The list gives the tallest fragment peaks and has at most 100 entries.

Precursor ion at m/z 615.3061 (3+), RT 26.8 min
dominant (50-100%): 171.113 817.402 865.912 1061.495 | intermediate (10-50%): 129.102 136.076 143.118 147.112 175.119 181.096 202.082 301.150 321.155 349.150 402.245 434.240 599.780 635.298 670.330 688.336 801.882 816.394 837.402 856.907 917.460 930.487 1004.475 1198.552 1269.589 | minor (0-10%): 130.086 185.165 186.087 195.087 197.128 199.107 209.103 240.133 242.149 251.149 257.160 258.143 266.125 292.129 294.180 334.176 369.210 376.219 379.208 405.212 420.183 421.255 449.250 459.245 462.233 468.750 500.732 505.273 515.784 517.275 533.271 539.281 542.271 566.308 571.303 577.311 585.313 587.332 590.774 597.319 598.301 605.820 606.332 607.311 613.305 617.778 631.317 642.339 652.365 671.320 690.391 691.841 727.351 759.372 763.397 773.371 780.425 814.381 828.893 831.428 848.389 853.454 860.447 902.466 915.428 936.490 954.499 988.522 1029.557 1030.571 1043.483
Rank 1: IGAGYIAHGSTGAGNDQVR, high, 99%
Modified residues: none; Explained intensity: 58%; Bonds covered: 16 of 18; Observed mass: 1842.896 Da; Order taken from the database: S10-T11, Q17-V18
Annotated peaks: y1+ (175.12); y3+ (402.25); y4+ (517.28); y5+ (631.32); y6+ (688.34); y7+ (759.37); y8+ (816.39); y10+ (1004.48); y11+ (1061.50); y12+ (1198.55); y12++ (599.78); y13+ (1269.59); y13++ (635.30); y14++ (691.84); y15++ (773.37); y16++ (801.88); y17++ (837.40); y18++ (865.91); b2+ (171.11); b3+ (242.15); b5+ (462.23); y2-NH3+ (257.16); y5-H2O+ (613.31); y6-H2O+ (670.33); y11-H2O+ (1043.48); y12-H2O++ (590.77); y17-NH3++ (828.89); y18-H2O++ (856.91); b14-H2O++ (598.30); a2+ (143.12); a5+ (434.24); int GAG (186.09); int HG (195.09); int AH (209.10); int AHG (266.13); int AGY (292.13); int GYI (334.18); int GAGY (349.15); int IAHG (379.21); int AGYI (405.21); immonium Y (136.08)
Another precursor seems to contribute: SNVIGQDEAVAK, 2+, precursor 615.82. Ions: y1+ (147.11); b2+ (202.08); b3+ (301.15); y8+ (817.40); y9+ (930.49); y10+ (1029.56)

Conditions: The biological source of the sample is Maribacter sp. MAR_2009_72. Recorded for this sample: strain: MAR_2009_72 (DSM 29384); material: cells; medium: HaHa_100V with 0.3 g/L casamino acids; treatment: galactose; dose: 2 g/L; time: harvest at OD600 0.25. Digest: trypsin. Acquisition: HCD on Q Exactive HF.